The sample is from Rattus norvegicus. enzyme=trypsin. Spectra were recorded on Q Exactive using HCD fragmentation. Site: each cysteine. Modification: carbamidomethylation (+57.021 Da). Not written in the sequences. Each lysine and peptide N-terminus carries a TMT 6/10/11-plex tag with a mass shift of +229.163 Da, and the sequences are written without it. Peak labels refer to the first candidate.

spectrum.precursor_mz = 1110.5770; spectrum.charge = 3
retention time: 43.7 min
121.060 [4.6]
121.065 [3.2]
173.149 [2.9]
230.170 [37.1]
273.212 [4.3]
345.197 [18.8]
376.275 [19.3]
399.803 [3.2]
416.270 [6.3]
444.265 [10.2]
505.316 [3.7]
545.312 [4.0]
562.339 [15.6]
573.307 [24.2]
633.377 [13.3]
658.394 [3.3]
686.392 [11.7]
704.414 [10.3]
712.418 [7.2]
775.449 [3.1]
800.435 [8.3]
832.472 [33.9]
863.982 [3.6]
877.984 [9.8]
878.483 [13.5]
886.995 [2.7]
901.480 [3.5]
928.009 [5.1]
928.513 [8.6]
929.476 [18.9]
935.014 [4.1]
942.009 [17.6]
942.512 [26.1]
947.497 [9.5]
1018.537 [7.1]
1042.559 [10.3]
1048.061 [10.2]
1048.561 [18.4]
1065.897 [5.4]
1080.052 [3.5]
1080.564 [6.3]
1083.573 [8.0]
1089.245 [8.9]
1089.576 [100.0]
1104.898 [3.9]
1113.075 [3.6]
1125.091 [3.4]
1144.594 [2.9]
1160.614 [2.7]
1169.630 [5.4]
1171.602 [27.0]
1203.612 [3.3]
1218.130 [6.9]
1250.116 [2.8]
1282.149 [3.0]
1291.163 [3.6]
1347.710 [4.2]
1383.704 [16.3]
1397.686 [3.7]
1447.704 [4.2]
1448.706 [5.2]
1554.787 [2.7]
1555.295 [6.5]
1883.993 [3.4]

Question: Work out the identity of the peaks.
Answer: 376.275 -> y(1) +K, 505.316 -> y(2) +E, 562.339 -> y(3) +G, 633.377 -> y(4) +A, 704.414 -> y(5) +A, 775.449 -> y(6) +A, 832.472 -> y(7) +G, 947.497 -> y(8) +D, 1018.537 -> y(9) +A, 1089.576 -> y(10) +A, 1203.612 -> y(11) +N, 1447.704 -> y(13) +PM(ox), 1080.052 -> y(17)++, 345.197 -> b(1) +D, 444.265 -> b(2) +V, 573.307 -> b(3) +E, 686.392 -> b(4) +L, 800.435 -> b(5) +N, 929.476 -> b(6) +E, 1042.559 -> b(7) +L, 1171.602 -> b(8) +E, 877.984 -> b(11)++ +PEK, 942.009 -> b(12)++ +Q, 1383.704 -> y(13)-CH4SO, 1048.061 -> y(17)-CH4SO++, 416.270 -> a(2), 545.312 -> a(3), 658.394 -> a(4), 901.480 -> a(6), 1089.245 -> prec-CH4SO+++, 1104.898 -> prec-NH3+++, 712.418 -> internal PEKQ, 230.170 -> tag ion, 878.483 -> b(11)++ isotope, 942.512 -> b(12)++ isotope, 1048.561 -> y(17)-CH4SO++ isotope, 1448.706 -> y(13) isotope

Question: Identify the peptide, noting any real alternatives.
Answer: DVELNELEPEKQPM(ox)NAADGAAAGEK
Match probability: 99%